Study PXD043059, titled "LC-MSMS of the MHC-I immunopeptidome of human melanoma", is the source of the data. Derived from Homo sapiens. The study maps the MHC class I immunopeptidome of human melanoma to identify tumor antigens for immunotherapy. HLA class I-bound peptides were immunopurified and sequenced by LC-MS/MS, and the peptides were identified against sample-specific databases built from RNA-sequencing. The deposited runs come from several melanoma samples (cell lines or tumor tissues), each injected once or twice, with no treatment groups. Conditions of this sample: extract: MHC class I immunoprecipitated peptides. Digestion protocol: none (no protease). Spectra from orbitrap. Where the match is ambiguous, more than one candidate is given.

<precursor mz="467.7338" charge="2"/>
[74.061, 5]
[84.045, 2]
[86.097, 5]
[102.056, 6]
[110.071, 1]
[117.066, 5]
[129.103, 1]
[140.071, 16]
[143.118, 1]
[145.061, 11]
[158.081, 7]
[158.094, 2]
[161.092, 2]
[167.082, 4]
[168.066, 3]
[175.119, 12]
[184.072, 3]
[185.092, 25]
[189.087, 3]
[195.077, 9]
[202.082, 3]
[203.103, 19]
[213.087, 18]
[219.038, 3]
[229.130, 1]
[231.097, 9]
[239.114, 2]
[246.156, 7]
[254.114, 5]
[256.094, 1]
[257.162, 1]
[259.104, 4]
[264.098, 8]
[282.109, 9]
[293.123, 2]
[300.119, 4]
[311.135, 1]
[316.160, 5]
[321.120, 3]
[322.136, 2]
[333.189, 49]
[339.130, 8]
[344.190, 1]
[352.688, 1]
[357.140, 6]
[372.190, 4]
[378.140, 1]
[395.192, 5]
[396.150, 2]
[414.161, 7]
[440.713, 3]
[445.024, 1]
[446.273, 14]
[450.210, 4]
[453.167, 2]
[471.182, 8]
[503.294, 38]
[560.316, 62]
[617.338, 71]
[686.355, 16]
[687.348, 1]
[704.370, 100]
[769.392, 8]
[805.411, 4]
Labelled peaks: y1 +R (175.119), y2 +A (246.156), y3 +S (333.189), y4 +I (446.273), y5 +G (503.294), y6 +G (560.316), y7 +G (617.338), y8 +S (704.370), y8(2+) (352.688), y9 +T (805.411), b2 +ET (231.097), y1-NH3 (158.094), y2-NH3 (229.130), y3-NH3 (316.160), y8-H2O (686.355), y8-NH3 (687.348), b2-H2O (213.087), b3-H2O (300.119), b4-H2O (357.140), b5-H2O (414.161), b6-H2O (471.182), a1 (102.056), a2 (203.103), internal-SG-CO (117.066), internal-SG (145.061), internal-TS-CO (161.092), internal-SGG-H2O (184.072), internal-TS (189.087), internal-SGG (202.082), internal-SGGG (259.104), Imm-T (74.061), Imm-E-H2O (84.045), Imm-L/I (86.097)
Match: ETSGGGISAR, probability 99%
Modifications: none | Calculated mass: 933.4516 Da | Error: +1.6 ppm | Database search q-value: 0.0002 | Residues the ladder does not order: none